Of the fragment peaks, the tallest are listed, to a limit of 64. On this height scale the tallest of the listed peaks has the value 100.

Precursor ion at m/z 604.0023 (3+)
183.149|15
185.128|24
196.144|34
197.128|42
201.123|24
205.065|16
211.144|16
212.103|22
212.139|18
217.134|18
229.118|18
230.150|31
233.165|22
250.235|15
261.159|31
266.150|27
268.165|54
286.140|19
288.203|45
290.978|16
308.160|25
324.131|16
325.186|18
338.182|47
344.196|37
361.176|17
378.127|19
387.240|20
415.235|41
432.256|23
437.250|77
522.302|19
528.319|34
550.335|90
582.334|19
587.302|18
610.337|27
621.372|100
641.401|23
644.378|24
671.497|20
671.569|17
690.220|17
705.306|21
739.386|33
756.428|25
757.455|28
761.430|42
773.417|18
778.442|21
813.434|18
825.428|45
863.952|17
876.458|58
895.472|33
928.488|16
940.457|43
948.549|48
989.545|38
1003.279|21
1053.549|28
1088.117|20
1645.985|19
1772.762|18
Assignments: y2 +YR 338.182 | y3 +V 437.250 | y4 +L 550.335 | y5 +A 621.372 | y7 +GM[Oxidation] 825.428 | y8 +D 940.457 | y9 +L 1053.549 | b2 +TK 230.150 | b6 644.378 | b7 +L 757.455 | y7-CH4SO 761.430 | y8-CH4SO 876.458 | y9-CH4SO 989.545 | b2-H2O 212.139 | int. PGL 268.165 | int. LDG 286.140 | int. PGLF 415.235 | int. PGLFL 528.319 | int. PGLFLL 641.401
Likeliest peptide: TKPGLFLLDGM[Oxidation]ALVYR
Match confidence: confident, 99%
Elemental formula: C84H136N20O22S
Calculated monoisotopic mass: 1808.9859 Da
Mass error: -0.4 ppm
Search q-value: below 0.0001
Protein's organism: Chlorobaculum tepidum
Observed mass: 1808.985 Da
Residues the ladder does not order: T1-K2, P3-F6, G10-M11, Y15-R16

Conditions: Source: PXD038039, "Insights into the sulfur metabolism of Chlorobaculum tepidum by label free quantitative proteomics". The sample derives from Chlorobaculum tepidum TLS. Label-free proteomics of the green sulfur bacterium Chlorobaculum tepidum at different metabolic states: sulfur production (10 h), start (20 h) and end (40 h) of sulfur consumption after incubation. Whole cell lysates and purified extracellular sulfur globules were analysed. Experimental condition: material: whole cell lysate; time: 20 hours post incubation. The digest was prepared with trypsin. The fragmentation method was HCD.